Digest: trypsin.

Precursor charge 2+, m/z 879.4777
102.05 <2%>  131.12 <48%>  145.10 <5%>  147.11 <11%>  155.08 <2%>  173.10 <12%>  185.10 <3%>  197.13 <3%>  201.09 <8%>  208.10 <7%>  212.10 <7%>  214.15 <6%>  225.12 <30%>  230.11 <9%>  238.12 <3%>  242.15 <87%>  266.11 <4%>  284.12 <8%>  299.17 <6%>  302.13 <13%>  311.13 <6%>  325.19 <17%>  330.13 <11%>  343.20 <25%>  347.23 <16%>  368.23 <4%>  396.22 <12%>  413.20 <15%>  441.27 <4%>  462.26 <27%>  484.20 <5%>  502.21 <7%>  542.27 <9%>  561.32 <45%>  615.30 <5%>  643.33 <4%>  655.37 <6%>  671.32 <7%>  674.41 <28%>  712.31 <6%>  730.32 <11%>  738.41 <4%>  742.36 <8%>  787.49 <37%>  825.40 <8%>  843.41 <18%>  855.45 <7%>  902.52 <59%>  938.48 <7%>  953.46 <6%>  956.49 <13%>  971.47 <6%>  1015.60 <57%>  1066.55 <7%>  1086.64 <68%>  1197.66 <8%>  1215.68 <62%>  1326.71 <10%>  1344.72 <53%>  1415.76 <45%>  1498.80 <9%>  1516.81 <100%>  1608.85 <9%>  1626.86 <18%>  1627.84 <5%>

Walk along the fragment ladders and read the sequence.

Precursor: m/z 879.4777; charge: 2+; neutral mass: 1756.941 Da.

y fragments, read from the C-terminus, starting with one water and one proton (19.018):
y 347.23: +328.21 = a gap, not read here
y 462.26: +115.03 = D
y 561.32: +99.06 = V
y 674.41: +113.09 = L/I
y 787.49: +113.08 = L/I
y 902.52: +115.03 = D
y 1015.60: +113.08 = L/I
y 1086.64: +71.04 = A
y 1215.68: +129.04 = E
y 1344.72: +129.04 = E
y 1415.76: +71.04 = A
y 1516.81: +101.05 = T
From: last y ion; to: whole peptide (MH+); difference: 241.14 = possibly L/I + Q

b ions, from the N-terminus, starting at a proton (1.007):
b2 242.15: +241.14 = possibly L/I + Q
b3 343.20: +101.05 = T
b 971.47: +628.27 = a gap, not read here

Result: (241.14 Da)TAEEALDLLVD(328.21 Da), incomplete where a mass is shown. I and L are not distinguished.

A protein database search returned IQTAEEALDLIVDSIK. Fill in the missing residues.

The gap of 241.14 is IQ, calculated 241.143.
The gap of 328.21 is SIK, calculated 328.211.
The whole peptide comes to 1756.946 Da, against 1756.941 measured.

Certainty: confident
Identified fragments:
- 201.09: internal-AE
- 212.10: internal-QT-18
- 214.15: a2
- 225.12: b2-17
- 230.11: internal-QT
- 242.15: b2
- 284.12: internal-TAE-18
- 302.13: internal-TAE
- 325.19: b3-18
- 330.13: internal-AEE
- 343.20: b3
- 347.23: y3
- 396.22: b4-18
- 441.27: internal-DLIV
- 462.26: y4
- 561.32: y5
- 674.41: y6
- 787.49: y7
- 902.52: y8
- 953.46: b9-18
- 971.47: b9
- 1015.60: y9
- 1066.55: b10-18
- 1086.64: y10
- 1215.68: y11
- 1326.71: y12-18
- 1344.72: y12
- 1415.76: y13
- 1498.80: y14-18
- 1516.81: y14
- 1626.86: y15-18
- 1627.84: y15-17